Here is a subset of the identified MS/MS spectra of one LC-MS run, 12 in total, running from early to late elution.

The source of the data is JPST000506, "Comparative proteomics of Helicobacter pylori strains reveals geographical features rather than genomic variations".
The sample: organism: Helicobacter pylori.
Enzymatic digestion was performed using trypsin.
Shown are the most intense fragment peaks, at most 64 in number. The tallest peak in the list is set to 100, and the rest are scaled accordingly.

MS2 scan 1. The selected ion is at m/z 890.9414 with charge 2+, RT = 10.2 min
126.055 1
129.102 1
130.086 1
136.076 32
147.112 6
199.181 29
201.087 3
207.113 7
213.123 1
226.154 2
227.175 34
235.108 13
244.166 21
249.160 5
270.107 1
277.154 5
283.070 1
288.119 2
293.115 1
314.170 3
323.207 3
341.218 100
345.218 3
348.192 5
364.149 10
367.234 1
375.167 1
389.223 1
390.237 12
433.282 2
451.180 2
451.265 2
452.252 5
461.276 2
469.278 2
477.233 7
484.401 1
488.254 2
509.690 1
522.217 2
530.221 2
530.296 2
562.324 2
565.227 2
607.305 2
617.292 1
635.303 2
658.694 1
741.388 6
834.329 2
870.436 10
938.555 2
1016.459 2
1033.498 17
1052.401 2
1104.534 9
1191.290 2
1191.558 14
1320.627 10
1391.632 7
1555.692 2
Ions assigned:
y1-H2O 129.10
y1-NH3 130.09
imm. Y 136.08
y1 147.11
a2 199.18
internal AE 201.09
internal YA-CO 207.11
y2-H2O 226.15
b2 227.18
internal YA 235.11
y2 244.17
internal LY-CO 249.16
internal LY 277.15
internal YE 293.12
y3-H2O 323.21
y3 341.22
internal LYA 348.19
internal YAE 364.15
b3 390.24
a4 433.28
y4-H2O 451.27
y4-NH3 452.25
b4 461.28
y4 469.28
internal LYAE 477.23
y11 1191.56
y12 1320.63
y13 1391.63
Proposed sequence: ILYAEGAYENSTQPPK [high]
Modifications: none | Elemental formula: C80H121N19O27 | Monoisotopic mass: 1779.8679 Da | Explained intensity: 79% | Stretches of unproven order: G6-T12

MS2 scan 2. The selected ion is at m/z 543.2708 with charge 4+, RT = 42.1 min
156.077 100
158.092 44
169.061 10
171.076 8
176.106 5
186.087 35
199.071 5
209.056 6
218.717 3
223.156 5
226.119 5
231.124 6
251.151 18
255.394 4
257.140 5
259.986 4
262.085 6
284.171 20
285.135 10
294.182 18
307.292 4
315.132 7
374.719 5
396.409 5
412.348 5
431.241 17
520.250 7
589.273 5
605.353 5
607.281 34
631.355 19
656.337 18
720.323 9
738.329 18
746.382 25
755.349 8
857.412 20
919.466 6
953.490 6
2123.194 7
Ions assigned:
y1 156.08
a2 158.09
b2-NH3 169.06
b2 186.09
internal HL-CO 223.16
internal HL 251.15
internal HF-CO 257.14
y2 284.17
internal HF 285.14
internal GQE 315.13
y6 656.34
Proposed sequence: NAGQEVMHLHFHILSGDKH [fairly high]
Modifications: none | Elemental formula: C95H144N30O27S | Monoisotopic mass: 2169.0538 Da | Explained intensity: 50% | Stretches of unproven order: N1-A2, G3-I13, L14-D17

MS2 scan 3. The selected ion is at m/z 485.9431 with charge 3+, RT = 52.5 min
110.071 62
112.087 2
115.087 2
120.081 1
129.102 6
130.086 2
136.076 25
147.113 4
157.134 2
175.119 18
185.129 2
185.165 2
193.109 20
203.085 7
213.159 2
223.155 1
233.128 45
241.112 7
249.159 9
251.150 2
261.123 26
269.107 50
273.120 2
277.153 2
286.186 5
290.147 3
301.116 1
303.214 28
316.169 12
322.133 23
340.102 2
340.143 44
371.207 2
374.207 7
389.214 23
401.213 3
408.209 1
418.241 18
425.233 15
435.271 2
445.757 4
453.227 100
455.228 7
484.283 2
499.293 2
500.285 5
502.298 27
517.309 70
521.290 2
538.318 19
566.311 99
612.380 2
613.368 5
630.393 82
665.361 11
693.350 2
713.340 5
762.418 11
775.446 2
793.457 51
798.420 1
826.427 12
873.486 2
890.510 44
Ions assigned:
imm. H 110.07
imm. R-NH3 112.09
y1-H2O 129.10
y1-NH3 130.09
imm. Y 136.08
y1 147.11
internal AL-CO 157.13
internal AL 185.13
internal IV-CO 185.17
internal MA 203.09
internal IV 213.16
internal PY-CO 233.13
a2 241.11
internal YI-CO 249.16
internal PY 261.12
b2 269.11
internal YI 277.15
y2-NH3 286.19
y2 303.21
internal MAL 316.17
b3-H2O 322.13
b3 340.14
internal IPY 374.21
y3-NH3 401.21
y3 418.24
a4 425.23
y7²⁺ 445.76
b4 453.23
y4-H2O 499.29
y4-NH3 500.29
y8²⁺ 502.30
y4 517.31
a5 538.32
b5 566.31
y5-H2O 612.38
y5-NH3 613.37
y5 630.39
y6-H2O 775.45
y6 793.46
b7 826.43
y7-NH3 873.49
y7 890.51
Proposed sequence: HMALIPYIVDRK [high]
Modifications: none | Elemental formula: C67H110N18O16S | Monoisotopic mass: 1454.8068 Da | Explained intensity: 88% | Stretches of unproven order: H1-M2

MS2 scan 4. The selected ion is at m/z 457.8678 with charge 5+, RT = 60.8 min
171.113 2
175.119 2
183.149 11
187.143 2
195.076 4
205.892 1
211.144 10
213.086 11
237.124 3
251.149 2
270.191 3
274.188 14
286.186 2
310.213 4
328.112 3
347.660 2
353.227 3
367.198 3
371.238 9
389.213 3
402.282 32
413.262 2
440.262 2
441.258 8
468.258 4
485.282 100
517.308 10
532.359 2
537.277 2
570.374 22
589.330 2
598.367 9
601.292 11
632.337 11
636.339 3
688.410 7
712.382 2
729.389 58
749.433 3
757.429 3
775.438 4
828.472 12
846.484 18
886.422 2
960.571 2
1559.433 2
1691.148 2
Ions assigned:
internal IP-CO 183.15
internal IP 211.14
internal PD 213.09
internal LH 251.15
b2 270.19
y2-NH3 286.19
internal PLV 310.21
internal PDD 328.11
b3-H2O 353.23
b3 371.24
y3 402.28
b4-NH3 468.26
b4 485.28
y4 517.31
a5 570.37
b5 598.37
y5 632.34
y6 729.39
Proposed sequence: RLTNIPLVLHGASAIPDDVRK [fairly high]
Modifications: none | Elemental formula: C101H173N31O29 | Monoisotopic mass: 2284.3015 Da | Explained intensity: 71% | Stretches of unproven order: R1-L2, P6-I15, V19-K21

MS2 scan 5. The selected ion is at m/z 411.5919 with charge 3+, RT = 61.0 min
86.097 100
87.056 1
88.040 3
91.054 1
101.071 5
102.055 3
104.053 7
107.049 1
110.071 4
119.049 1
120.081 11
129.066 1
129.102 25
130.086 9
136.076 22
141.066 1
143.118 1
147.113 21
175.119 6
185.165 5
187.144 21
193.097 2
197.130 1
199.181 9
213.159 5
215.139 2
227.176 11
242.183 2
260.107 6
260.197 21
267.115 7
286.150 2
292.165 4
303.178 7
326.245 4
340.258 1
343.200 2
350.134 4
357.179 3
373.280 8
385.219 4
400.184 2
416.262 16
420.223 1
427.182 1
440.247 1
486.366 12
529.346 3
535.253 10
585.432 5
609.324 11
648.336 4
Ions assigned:
imm. L/I 86.10
imm. D 88.04
imm. Q 101.07
y1-H2O 129.10
y1-NH3 130.09
imm. Y 136.08
y1 147.11
internal IV-CO 185.17
y3²⁺ 187.14
internal LL-CO 199.18
internal IV 213.16
internal LL 227.18
y2 260.20
b2 292.17
internal IVL 326.25
internal LLL 340.26
internal QDI 357.18
y3 373.28
b3 420.22
y4 486.37
b4 535.25
y5 585.43
b5 648.34
Proposed sequence: YKQDIVLLLK [high]
Modifications: none | Elemental formula: C59H101N13O15 | Monoisotopic mass: 1231.7540 Da | Explained intensity: 73% | Stretches of unproven order: Y1-K2

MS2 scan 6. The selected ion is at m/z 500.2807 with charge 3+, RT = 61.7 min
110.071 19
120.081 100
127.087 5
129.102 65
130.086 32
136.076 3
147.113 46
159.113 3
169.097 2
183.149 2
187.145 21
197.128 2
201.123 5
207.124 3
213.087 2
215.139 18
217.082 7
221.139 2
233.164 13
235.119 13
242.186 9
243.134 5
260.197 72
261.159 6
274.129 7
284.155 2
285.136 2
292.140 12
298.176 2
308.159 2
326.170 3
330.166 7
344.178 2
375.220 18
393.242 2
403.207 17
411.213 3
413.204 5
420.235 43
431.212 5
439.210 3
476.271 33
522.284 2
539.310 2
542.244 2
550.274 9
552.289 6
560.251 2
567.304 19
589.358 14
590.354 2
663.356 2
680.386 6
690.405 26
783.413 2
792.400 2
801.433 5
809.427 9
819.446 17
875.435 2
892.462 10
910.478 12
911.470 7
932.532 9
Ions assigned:
imm. H 110.07
imm. F 120.08
y1-H2O 129.10
y1-NH3 130.09
y1 147.11
b2-NH3 169.10
internal TI-CO 187.15
internal TI-H2O 197.13
internal PH-CO 207.12
internal TI 215.14
internal TD 217.08
internal FL-CO 233.16
internal PH 235.12
y2-H2O 242.19
internal LE 243.13
y2 260.20
internal FL 261.16
b5²⁺ 284.16
internal HF 285.14
internal GPH 292.14
internal ITD 330.17
y3 375.22
b4-NH3 403.21
b4 420.24
internal TITD 431.21
internal GPHF 439.21
y4 476.27
a5 539.31
b5-NH3 550.27
b5 567.30
y5 589.36
b6-NH3 663.36
b6 680.39
y6 690.41
b7-NH3 792.40
y7-H2O 801.43
b7 809.43
y7 819.45
b8-H2O 892.46
b8 910.48
y8 932.53
Proposed sequence: KGPHFLETITDLK [high]
Modifications: none | Elemental formula: C69H111N17O20 | Monoisotopic mass: 1497.8191 Da | Explained intensity: 91% | Stretches of unproven order: K1-H4

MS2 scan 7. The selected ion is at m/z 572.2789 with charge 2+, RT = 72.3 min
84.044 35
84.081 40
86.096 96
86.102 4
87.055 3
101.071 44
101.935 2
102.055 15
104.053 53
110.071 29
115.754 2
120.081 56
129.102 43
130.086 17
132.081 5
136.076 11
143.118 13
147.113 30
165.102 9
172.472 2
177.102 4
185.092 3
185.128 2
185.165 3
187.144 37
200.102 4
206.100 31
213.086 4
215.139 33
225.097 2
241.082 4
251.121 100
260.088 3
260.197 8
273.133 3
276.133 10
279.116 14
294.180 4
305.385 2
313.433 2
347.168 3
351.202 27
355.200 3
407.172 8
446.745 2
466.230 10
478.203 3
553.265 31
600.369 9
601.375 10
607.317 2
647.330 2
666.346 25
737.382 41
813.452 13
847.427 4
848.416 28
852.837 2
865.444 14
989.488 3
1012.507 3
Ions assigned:
imm. Q-NH3 84.04
imm. K-NH3 84.08
imm. L/I 86.10
imm. Q 101.07
imm. M 104.05
imm. F 120.08
y1-H2O 129.10
y1-NH3 130.09
y1 147.11
internal AL 185.13
internal QA 200.10
a2 251.12
internal SDG 260.09
internal FQ 276.13
b2 279.12
y2 294.18
internal FQA 347.17
y3 351.20
b3 407.17
y4 466.23
y5 553.27
y6 666.35
y7 737.38
y8-H2O 847.43
y8-NH3 848.42
y8 865.44
y9 1012.51
Proposed sequence: MFQALSDGFK [high]
Modifications: none | Elemental formula: C52H78N12O15S | Monoisotopic mass: 1142.5430 Da | Explained intensity: 73% | Stretches of unproven order: none

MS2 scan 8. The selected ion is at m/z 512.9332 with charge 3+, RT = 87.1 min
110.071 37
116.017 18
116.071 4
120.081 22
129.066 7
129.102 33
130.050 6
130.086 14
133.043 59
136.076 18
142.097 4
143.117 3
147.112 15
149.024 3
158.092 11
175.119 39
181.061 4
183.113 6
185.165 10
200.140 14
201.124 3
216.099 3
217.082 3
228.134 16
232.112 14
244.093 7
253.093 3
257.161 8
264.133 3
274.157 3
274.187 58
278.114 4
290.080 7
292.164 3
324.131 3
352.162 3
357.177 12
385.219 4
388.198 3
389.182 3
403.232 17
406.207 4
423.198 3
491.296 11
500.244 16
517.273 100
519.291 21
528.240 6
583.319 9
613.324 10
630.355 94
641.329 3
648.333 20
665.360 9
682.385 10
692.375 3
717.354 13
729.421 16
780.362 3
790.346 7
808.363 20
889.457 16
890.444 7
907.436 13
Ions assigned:
imm. C(cam) 133.04
imm. Y 136.08
y1-NH3 158.09
y1 175.12
internal NI-CO 200.14
internal NE-CO 216.10
internal NI 228.13
internal NE 244.09
y2-NH3 257.16
b2-H2O 274.16
y2 274.19
internal YN 278.11
internal EC[+57.0215] 290.08
b2 292.16
internal NIE 357.18
y3-H2O 385.22
b3-H2O 388.20
b3-NH3 389.18
y3 403.23
b3 406.21
a4 491.30
y4-NH3 500.24
y4 517.27
b4 519.29
y5-NH3 613.32
y5 630.36
b5 648.33
y6 729.42
b6-H2O 790.35
b6 808.36
y7 889.46
b7 907.44
Proposed sequence: KYNIEC[+57.0215]VLNEVR [high]
Modifications: carbamidomethylation on C6 | Elemental formula: C66H109N19O21S | Monoisotopic mass: 1535.7766 Da | Explained intensity: 69% | Stretches of unproven order: K1-Y2

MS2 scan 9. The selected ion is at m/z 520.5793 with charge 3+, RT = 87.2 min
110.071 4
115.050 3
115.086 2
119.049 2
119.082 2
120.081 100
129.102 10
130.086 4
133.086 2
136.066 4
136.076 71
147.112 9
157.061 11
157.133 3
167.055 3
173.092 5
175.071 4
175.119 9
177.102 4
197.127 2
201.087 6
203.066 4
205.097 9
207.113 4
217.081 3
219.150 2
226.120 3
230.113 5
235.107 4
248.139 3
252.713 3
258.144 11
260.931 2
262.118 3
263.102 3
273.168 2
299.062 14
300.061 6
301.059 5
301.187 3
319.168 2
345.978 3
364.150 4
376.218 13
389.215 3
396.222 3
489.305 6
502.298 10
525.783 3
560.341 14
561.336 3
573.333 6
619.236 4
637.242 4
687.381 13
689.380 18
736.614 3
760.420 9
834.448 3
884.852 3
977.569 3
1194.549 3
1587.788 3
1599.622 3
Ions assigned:
imm. F 120.08
y1-H2O 129.10
y1-NH3 130.09
imm. Y 136.08
y1 147.11
internal TA 173.09
a2 175.07
internal AE 201.09
b2 203.07
internal AY-CO 207.11
internal DT 217.08
internal TQ 230.11
internal AY 235.11
y2-NH3 258.14
internal DF 263.10
internal FDT 364.15
y3 376.22
y4 489.31
y5 560.34
b6-H2O 619.24
b6 637.24
y6 689.38
y7 760.42
Proposed sequence: SDFDTAYAEALTQK [high]
Modifications: none | Elemental formula: C68H102N16O26 | Monoisotopic mass: 1558.7151 Da | Explained intensity: 65% | Stretches of unproven order: S1-D2, F3-A6, T12-Q13

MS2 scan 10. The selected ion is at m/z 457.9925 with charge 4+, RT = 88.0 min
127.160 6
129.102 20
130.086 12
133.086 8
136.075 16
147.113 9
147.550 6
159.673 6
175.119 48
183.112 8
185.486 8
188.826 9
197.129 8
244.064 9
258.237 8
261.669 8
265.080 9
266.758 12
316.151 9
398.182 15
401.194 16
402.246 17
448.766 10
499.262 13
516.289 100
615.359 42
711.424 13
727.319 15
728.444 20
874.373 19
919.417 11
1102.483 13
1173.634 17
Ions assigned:
y1 175.12
y4 402.25
y5-NH3 499.26
y5 516.29
y6 615.36
y7-NH3 711.42
b7 727.32
y7 728.44
Proposed sequence: GSFHPSNFQVLVNGGIR [fairly high]
Modifications: none | Elemental formula: C82H125N25O23 | Monoisotopic mass: 1827.9380 Da | Explained intensity: 50% | Stretches of unproven order: G1-N7, F8-V10, G14-I16

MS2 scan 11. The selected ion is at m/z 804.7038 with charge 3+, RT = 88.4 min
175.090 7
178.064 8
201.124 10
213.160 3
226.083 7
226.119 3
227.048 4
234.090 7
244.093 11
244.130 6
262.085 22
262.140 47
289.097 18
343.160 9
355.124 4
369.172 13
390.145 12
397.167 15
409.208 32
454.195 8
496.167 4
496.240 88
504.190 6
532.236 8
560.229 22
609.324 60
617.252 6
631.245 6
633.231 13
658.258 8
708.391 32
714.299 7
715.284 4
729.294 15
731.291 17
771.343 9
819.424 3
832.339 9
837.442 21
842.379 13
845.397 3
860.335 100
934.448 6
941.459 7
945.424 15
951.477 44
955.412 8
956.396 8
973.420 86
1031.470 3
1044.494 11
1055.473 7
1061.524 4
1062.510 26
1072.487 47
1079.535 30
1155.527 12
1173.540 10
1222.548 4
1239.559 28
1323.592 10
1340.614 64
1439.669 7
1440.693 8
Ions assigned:
a2 175.09
internal VT 201.12
internal LV 213.16
internal NE-H2O 226.08
internal TC[+57.0215]-CO 234.09
internal NE 244.09
y2-H2O 244.13
internal TC[+57.0215] 262.09
y2 262.14
internal C[+57.0215]Q 289.10
internal NEV 343.16
a4 369.17
internal TC[+57.0215]Q 390.15
b4 397.17
y3 409.21
y4 496.24
internal TC[+57.0215]QN 504.19
a5 532.24
b5 560.23
y5 609.32
b6 617.25
y6 708.39
b7 731.29
y7-H2O 819.42
a8 832.34
y7 837.44
b8 860.34
y8-NH3 934.45
a9 945.42
y8 951.48
b9-H2O 955.41
b9-NH3 956.40
b9 973.42
a10 1044.49
y9-H2O 1061.52
y9-NH3 1062.51
b10 1072.49
y9 1079.54
b11-H2O 1155.53
b11 1173.54
y10-NH3 1222.55
y10 1239.56
y11-NH3 1323.59
y11 1340.61
Proposed sequence: MAGHYGNELVTC[+57.0215]QNEVLSFDK [high]
Modifications: carbamidomethylation on C12 | Elemental formula: C103H158N28O35S2 | Monoisotopic mass: 2411.0886 Da | Explained intensity: 88% | Stretches of unproven order: M1-H4, D20-K21

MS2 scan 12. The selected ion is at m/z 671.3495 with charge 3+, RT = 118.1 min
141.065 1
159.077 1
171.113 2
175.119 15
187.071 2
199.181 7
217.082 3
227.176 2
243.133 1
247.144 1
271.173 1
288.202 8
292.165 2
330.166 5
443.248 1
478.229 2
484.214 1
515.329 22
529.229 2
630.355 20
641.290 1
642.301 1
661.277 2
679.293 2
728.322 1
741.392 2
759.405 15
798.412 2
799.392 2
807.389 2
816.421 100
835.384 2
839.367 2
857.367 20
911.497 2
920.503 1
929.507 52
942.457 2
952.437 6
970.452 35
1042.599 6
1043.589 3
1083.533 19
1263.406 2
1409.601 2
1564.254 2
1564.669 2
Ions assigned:
internal GE-CO 159.08
internal IG 171.11
y1 175.12
internal GE 187.07
internal LI-CO 199.18
internal SE 217.08
internal LI 227.18
internal EL 243.13
y2-NH3 271.17
y2 288.20
b2 292.17
internal SEL 330.17
internal SELI 443.25
b4 478.23
y4 515.33
y5 630.36
b5 641.29
b6 728.32
y6-H2O 741.39
y6 759.41
y7-H2O 798.41
y7-NH3 799.39
y7 816.42
b7 857.37
y8-H2O 911.50
y8 929.51
a8 942.46
b8-H2O 952.44
b8 970.45
y9 1042.60
b9 1083.53
Proposed sequence: YKGEYSELIIGEDNLIR [high]
Modifications: none | Elemental formula: C90H142N22O30 | Monoisotopic mass: 2011.0262 Da | Explained intensity: 93% | Stretches of unproven order: Y1-K2, G3-E4, N14-L15